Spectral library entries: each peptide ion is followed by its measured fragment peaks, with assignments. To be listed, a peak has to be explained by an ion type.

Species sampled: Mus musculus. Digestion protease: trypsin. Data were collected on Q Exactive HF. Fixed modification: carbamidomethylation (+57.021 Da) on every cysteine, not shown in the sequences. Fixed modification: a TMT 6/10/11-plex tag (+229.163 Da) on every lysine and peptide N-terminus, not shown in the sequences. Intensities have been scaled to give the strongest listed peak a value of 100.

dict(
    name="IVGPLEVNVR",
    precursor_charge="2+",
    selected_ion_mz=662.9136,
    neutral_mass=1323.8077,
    mass=[102.056, 175.119, 230.170, 315.260, 340.187, 343.254, 371.204, 397.209, 442.323, 487.300, 499.345, 709.481, 826.478, 838.526, 883.501, 982.570],
    relInt=[9, 22, 100, 23, 5, 29, 5, 5, 10, 13, 15, 9, 5, 15, 11, 15],
    label=["immonium E", "y(1)", "tag ion", "a(1)", "internal-PLE", "b(1)", "y(3)-17", "internal-GPLE", "b(2)", "y(4)", "b(3)", "b(5)", "y(7)", "b(6)", "y(8)", "y(9)"]
)
Estimated confidence: almost certain

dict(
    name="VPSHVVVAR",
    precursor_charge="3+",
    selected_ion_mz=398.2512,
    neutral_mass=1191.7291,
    mass=[110.072, 112.087, 158.093, 171.113, 171.149, 175.119, 199.144, 229.130, 230.170, 246.156, 301.244, 325.695, 328.198, 329.239, 345.225, 426.291, 444.293, 485.329, 495.313, 513.324, 543.362, 622.389, 650.384],
    relInt=[100, 5, 12, 3, 11, 35, 12, 12, 34, 4, 17, 5, 5, 44, 9, 6, 26, 9, 14, 39, 17, 3, 3],
    label=["immonium H", "immonium R-17", "y(1)-17", "internal-VA", "internal-VV-28", "y(1)", "internal-VV", "y(2)-17", "tag ion", "y(2)", "a(1)", "b(4)(2+)", "y(3)-17", "b(1)", "y(3)", "b(2)", "y(4)", "a(3)", "b(3)-18", "b(3)", "y(5)", "a(4)", "b(4)"]
)
Estimated confidence: almost certain